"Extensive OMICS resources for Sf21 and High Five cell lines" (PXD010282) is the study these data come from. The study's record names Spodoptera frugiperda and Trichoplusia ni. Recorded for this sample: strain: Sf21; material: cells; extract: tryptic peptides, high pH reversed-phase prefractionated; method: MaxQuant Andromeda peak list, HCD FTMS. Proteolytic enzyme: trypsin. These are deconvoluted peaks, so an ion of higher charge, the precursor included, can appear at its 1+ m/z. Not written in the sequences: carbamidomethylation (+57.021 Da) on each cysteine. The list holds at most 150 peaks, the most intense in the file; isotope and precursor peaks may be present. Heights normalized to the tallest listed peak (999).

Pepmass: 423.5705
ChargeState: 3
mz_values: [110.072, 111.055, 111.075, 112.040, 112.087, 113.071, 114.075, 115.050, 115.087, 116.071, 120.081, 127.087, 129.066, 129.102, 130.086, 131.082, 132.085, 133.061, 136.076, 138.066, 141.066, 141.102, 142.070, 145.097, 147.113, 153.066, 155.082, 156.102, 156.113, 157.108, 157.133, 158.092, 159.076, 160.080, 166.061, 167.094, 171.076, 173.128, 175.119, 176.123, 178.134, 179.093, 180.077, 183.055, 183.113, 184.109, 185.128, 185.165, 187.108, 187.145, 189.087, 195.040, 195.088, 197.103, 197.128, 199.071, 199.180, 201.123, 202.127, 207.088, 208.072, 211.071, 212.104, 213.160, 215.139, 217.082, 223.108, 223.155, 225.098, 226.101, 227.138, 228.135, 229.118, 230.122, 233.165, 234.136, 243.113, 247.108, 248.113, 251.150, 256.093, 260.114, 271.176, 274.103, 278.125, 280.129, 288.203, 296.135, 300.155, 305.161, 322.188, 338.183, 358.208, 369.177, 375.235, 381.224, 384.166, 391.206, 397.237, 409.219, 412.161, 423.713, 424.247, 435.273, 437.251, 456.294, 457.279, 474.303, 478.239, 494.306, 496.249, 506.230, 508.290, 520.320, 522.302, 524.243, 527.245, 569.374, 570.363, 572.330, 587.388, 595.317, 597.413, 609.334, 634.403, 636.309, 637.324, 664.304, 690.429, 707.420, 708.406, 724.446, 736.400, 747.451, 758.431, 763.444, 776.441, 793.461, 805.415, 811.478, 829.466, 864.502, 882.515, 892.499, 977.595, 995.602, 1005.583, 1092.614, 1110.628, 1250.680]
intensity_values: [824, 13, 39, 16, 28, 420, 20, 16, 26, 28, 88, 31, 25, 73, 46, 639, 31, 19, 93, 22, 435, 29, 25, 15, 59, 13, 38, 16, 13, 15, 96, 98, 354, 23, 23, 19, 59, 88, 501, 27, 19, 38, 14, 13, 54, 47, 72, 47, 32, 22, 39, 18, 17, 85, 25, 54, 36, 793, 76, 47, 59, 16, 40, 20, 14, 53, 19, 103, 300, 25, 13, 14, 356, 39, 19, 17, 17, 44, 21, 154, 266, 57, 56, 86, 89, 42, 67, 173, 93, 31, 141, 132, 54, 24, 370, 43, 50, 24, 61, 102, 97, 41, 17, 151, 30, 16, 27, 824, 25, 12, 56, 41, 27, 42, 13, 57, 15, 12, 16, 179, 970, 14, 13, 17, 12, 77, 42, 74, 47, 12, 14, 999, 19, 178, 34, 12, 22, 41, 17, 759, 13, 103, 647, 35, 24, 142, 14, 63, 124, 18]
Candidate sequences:
1. GTDLASHLVSIR 0.99
Modified residues: none; Formula: C54H93N17O18; Explained intensity: 77%; Cleavages seen: 10 of 11
Annotated peaks: {"175.119": "y(1) +R", "288.203": "y(2) +I", "375.235": "y(3) +S", "474.303": "y(4) +V", "587.388": "y(5) +L", "724.446": "y(6) +H", "811.478": "y(7) +S", "882.515": "y(8) +A", "995.602": "y(9) +L", "1110.628": "y(10) +D", "159.076": "b(2) +GT", "274.103": "b(3) +D", "157.108": "y(1)-H2O", "158.092": "y(1)-NH3", "271.176": "y(2)-NH3", "358.208": "y(3)-NH3", "456.294": "y(4)-H2O", "457.279": "y(4)-NH3", "569.374": "y(5)-H2O", "570.363": "y(5)-NH3", "707.420": "y(6)-NH3", "793.461": "y(7)-H2O", "397.237": "y(7)-H2O^2+", "864.502": "y(8)-H2O", "977.595": "y(9)-H2O", "1092.614": "y(10)-H2O", "141.066": "b(2)-H2O", "256.093": "b(3)-H2O", "369.177": "b(4)-H2O", "527.245": "b(6)-H2O", "664.304": "b(7)-H2O", "131.082": "a(2)", "157.133": "int LA-CO", "173.128": "int SI-CO", "183.113": "int SI-H2O", "185.128": "int LA", "185.165": "int LV-CO", "187.108": "int VS", "189.087": "int TD-CO", "197.103": "int SH-CO", "199.071": "int TD-H2O", "201.123": "int SI", "207.088": "int SH-H2O", "213.160": "int LV", "217.082": "int TD", "223.155": "int HL-CO", "225.098": "int SH", "229.118": "int DL", "251.150": "int HL", "278.125": "int ASH-H2O", "296.135": "int ASH", "300.155": "int DLA", "338.183": "int SHL", "409.219": "int LASH", "437.251": "int SHLV", "110.072": "immonium H", "112.087": "immonium R-NH3", "111.075": "immonium H M+1", "132.085": "a(2) M+1", "142.070": "b(2)-H2O M+1", "160.080": "b(2) M+1", "176.123": "y(1) M+1", "202.127": "int SI M+1", "226.101": "int SH M+1", "230.122": "int DL M+1"}